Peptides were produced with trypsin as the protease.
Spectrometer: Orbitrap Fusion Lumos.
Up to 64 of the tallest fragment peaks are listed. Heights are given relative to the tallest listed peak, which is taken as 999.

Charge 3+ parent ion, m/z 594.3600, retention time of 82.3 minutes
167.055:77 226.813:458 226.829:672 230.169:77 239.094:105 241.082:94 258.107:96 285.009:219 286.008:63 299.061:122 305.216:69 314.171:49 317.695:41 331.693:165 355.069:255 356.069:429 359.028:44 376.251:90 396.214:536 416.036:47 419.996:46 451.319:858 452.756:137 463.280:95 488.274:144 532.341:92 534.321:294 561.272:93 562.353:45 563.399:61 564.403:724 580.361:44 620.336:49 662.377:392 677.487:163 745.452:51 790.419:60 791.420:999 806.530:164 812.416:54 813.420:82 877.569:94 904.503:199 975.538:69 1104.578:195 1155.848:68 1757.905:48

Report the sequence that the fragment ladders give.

Precursor at m/z 594.3600 and 3+, hence neutral mass 1780.058 Da.

y series from the C-terminal end, starting value H2O + H+ (19.018):
y1 451.319: +432.301 = K(+304.21)
y2 564.403: +113.084 = L/I
y3 677.487: +113.084 = L/I
y4 806.530: +129.043 = E
y5 877.569: +71.039 = A
MH+ exceeds the last y ion by 903.50, corresponding to residues not identified by this step

b ladder as read from the N-terminus, with a proton (1.007) as the base:
b1 376.251: +375.244 = A with the terminal +304.21
b2 463.280: +87.029 = S
b3 534.321: +71.041 = A
b4 662.377: +128.056 = Q
b5 791.420: +129.043 = E
b6 904.503: +113.083 = L/I
b7 975.538: +71.035 = A
b8 1104.578: +129.040 = E
End of the b ladder to MH+ - H2O: 658.48 = residues not identified by this step

The spectrum matches [TMTpro]-ASAQELAEILK[TMTpro], whose calculated mass is 1780.059 Da. The mass differences alone cannot distinguish L from I.

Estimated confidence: 0.99
Fragment assignments: int QE = 258.107 | cleaved tag = 305.216 | int ELA = 314.171 | b(1) = 376.251 | y(1) = 451.319 | b(2) = 463.280 | b(3) = 534.321 | y(2) = 564.403 | b(4) = 662.377 | y(3) = 677.487 | b(5) = 791.420 | y(4) = 806.530 | y(5) = 877.569 | b(6) = 904.503 | b(7) = 975.538 | b(8) = 1104.578